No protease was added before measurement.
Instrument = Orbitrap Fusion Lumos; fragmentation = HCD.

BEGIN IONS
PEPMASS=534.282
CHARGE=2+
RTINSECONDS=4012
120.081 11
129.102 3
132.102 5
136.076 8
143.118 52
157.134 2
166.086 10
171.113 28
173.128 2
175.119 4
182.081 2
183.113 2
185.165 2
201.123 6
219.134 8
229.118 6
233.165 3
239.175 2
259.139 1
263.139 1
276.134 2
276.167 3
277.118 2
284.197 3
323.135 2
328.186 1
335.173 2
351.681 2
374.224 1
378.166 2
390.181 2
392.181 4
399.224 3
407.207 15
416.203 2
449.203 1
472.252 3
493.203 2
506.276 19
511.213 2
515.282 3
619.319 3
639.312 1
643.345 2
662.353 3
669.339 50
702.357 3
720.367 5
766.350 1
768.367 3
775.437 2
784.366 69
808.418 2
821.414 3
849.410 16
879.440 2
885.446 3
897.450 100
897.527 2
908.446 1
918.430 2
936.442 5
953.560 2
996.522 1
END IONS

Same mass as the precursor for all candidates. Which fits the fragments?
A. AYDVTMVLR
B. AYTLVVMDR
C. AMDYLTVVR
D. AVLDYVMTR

D, that is, AVLDYVMTR. Totals of matched b and y ions: 3 for A, 3 for B, 2 for C and 12 for D.

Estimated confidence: secure, 99%
Fragment matches: 136.08 immonium Y, 143.12 a2, 171.11 b2, 175.12 y1, 201.12 int LD-28, 229.12 int LD, 259.14 y2-17, 263.14 int YV, 276.17 y2, 284.20 b3, 328.19 int VLD, 335.17 y5^2, 378.17 int DYV, 390.18 y3-17, 392.18 int LDY, 399.22 b4, 407.21 y3, 506.28 y4, 643.35 b6-18, 669.34 y5, 766.35 y6-18, 784.37 y6, 879.44 y7-18, 897.45 y7, 996.52 y8